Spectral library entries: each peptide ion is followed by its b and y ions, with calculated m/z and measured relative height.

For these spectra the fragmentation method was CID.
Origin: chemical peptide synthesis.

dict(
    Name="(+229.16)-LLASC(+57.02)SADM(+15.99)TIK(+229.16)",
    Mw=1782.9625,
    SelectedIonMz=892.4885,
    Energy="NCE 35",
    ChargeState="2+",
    peaks=[(1047.534, 100, "b8"), (737.443, 43, "y4"), (343.254, 29, "b1"), (376.276, 29, "y1"), (456.338, 29, "b2"), (527.375, 29, "b3"), (614.407, 14, "b4"), (1257.602, 14, "y9"), (1328.639, 14, "y10")]
)

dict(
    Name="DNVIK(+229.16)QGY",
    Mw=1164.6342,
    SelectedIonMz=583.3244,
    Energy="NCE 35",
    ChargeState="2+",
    peaks=[(492.787, 100, "b7^2"), (724.419, 83, "y4"), (799.488, 56, "b5"), (837.503, 48, "y5"), (329.146, 44, "b3"), (464.277, 40, "b6^2"), (442.230, 32, "b4"), (230.077, 29, "b2"), (468.789, 25, "y6^2"), (367.161, 24, "y3"), (927.546, 10, "b6"), (400.247, 9, "b5^2"), (239.103, 8, "y2"), (419.255, 7, "y5^2"), (936.572, 5, "y6"), (182.081, 4, "y1"), (525.811, 4, "y7^2"), (984.568, 2, "b7")]
)

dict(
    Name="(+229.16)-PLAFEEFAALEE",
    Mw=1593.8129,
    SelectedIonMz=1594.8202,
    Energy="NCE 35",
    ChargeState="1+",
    peaks=[(1205.640, 100, "b9"), (1134.603, 72, "b8"), (1318.724, 51, "b10"), (1063.566, 49, "b7"), (1447.767, 45, "b11"), (916.498, 39, "b6"), (787.455, 20, "b5"), (658.413, 8, "b4"), (511.344, 7, "b3")]
)

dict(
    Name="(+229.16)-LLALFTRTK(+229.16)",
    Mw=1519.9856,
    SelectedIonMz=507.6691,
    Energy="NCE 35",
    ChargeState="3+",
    peaks=[(477.323, 100, "y2"), (640.460, 96, "b4"), (589.877, 78, "y8^2"), (376.276, 59, "y1"), (527.375, 46, "b3"), (522.842, 42, "b7^2"), (787.528, 38, "b5"), (533.335, 30, "y7^2"), (343.254, 28, "b1"), (456.338, 22, "b2"), (573.366, 14, "b8^2"), (367.740, 13, "y4^2"), (441.274, 10, "y5^2"), (317.216, 9, "y3^2"), (497.816, 9, "y6^2"), (888.576, 6, "b6"), (188.642, 4, "y1^2"), (734.472, 3, "y4"), (881.541, 3, "y5"), (239.165, 1, "y2^2"), (994.625, 1, "y6")]
)

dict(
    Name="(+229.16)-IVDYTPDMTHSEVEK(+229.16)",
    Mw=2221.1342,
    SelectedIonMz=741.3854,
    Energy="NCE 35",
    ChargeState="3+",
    peaks=[(820.461, 100, "y5"), (821.461, 76, "b5"), (1033.540, 54, "b7"), (604.387, 51, "y3"), (557.350, 47, "b3"), (701.348, 47, "y10^2"), (505.318, 45, "y2"), (809.885, 44, "b12^2"), (859.419, 36, "b13^2"), (833.403, 31, "y12^2"), (479.264, 29, "y6^2"), (733.429, 26, "y4"), (1265.629, 26, "b9"), (376.276, 23, "y1"), (720.413, 23, "b4"), (595.308, 21, "y8^2"), (923.940, 21, "b14^2"), (957.520, 20, "y6"), (940.451, 15, "y14^2"), (1164.581, 14, "b8"), (343.254, 8, "b1"), (745.363, 7, "b11^2"), (1058.568, 7, "y7"), (442.323, 6, "b2"), (529.788, 6, "y7^2"), (751.872, 3, "y11^2"), (890.917, 3, "y13^2"), (1401.688, 3, "y10"), (652.821, 1, "y9^2"), (1189.608, 1, "y8"), (1402.687, 1, "b10")]
)

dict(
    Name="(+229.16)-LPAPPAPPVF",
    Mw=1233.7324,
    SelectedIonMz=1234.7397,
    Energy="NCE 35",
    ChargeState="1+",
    peaks=[(724.403, 100, "y7"), (776.487, 55, "b6"), (892.493, 28, "y9"), (459.260, 23, "y4"), (1069.661, 18, "b9"), (511.344, 14, "b3"), (608.397, 3, "b4"), (873.540, 2, "b7"), (440.307, 1, "b2"), (627.350, 1, "y6"), (795.440, 1, "y8")]
)

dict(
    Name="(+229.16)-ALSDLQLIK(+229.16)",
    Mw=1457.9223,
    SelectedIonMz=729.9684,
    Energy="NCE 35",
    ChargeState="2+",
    peaks=[(616.350, 100, "b4"), (843.586, 70, "y5"), (376.276, 44, "y1"), (1083.661, 36, "b8"), (970.577, 35, "b7"), (602.444, 29, "y3"), (489.360, 28, "y2"), (857.493, 28, "b6"), (1045.646, 24, "y7"), (414.291, 17, "b2"), (1158.729, 17, "y8"), (958.613, 14, "y6"), (301.207, 13, "b1"), (501.323, 6, "b3"), (579.868, 2, "y8^2")]
)

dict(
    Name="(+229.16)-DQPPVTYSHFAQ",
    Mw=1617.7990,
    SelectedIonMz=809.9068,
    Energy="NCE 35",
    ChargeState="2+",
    peaks=[(736.872, 100, "b11^2"), (701.354, 79, "b10^2"), (627.819, 43, "b9^2"), (1117.573, 26, "b8"), (1030.541, 14, "b7"), (766.430, 13, "b5"), (473.256, 10, "b2"), (867.477, 8, "b6"), (345.197, 7, "b1"), (1146.558, 7, "y10"), (589.273, 5, "y5"), (853.384, 5, "y7"), (1254.632, 5, "b9"), (502.241, 4, "y4"), (752.336, 3, "y6"), (570.308, 2, "b3"), (1274.616, 2, "y11"), (365.182, 1, "y3"), (1049.505, 1, "y9")]
)